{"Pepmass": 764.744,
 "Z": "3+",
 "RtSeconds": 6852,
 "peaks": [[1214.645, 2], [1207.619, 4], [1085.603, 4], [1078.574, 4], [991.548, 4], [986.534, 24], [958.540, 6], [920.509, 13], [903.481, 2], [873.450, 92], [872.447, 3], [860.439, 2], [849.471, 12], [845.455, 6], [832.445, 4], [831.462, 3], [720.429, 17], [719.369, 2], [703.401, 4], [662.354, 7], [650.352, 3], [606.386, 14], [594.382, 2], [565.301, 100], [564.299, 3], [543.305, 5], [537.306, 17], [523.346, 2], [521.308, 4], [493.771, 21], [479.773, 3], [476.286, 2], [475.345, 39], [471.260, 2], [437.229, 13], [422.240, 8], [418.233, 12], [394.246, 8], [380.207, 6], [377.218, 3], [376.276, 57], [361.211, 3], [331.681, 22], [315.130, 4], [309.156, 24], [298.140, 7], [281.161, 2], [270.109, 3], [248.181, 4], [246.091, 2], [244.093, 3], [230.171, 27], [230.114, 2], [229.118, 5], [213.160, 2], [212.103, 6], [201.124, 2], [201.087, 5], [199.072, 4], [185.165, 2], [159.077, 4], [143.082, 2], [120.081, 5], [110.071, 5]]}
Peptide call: (+229.16)-MGFPPNIVESAAENMVK(+229.16) [99%]
Modified residues: a TMT 6/10/11-plex tag on the N-terminus and a TMT 6/10/11-plex tag on K17; Elemental formula: C96[13C]8H168N22[15N]2O29S2; Bonds covered: 15 of 16; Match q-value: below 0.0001; Species: Homo sapiens; Order taken from the database: P5-N6
Ion assignments:
120.081 imm. F
143.082 int(AA)
159.077 int(SA)
185.165 int(IV-CO)
201.087 int(AE)
201.124 int(VE-CO)
212.103 int(PN)
213.160 int(IV)
229.118 int(VE)
230.114 int(SAA)
230.171 whole tag
244.093 int(EN)
246.091 int(NM)
309.156 int(PPN)
315.130 int(AEN)
361.211 b1+
376.276 y1+
418.233 b2+
422.240 int(PPNI)
475.345 y2+
521.308 int(PPNIV)
537.306 a3+
565.301 b3+
606.386 y3+
650.352 int(PPNIVE)
662.354 b4+
703.401 y4-NH3+
720.429 y4+
831.462 y5-H2O+
832.445 y5-NH3+
845.455 a6+
849.471 y5+
873.450 b6+
903.481 y6-NH3+
920.509 y6+
958.540 a7+
986.534 b7+
991.548 y7+
1078.574 y8+
1085.603 b8+
1207.619 y9+
1214.645 b9+

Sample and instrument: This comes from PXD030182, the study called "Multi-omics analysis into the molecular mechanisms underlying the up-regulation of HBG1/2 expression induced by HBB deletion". The analysed material came from Homo sapiens. Sample conditions: strain: HUDEP2; material: cells; mixed conditions: wild type and HBB knockout. Digest: trypsin. Mass spectrometer LTQ Orbitrap, fragmentation HCD.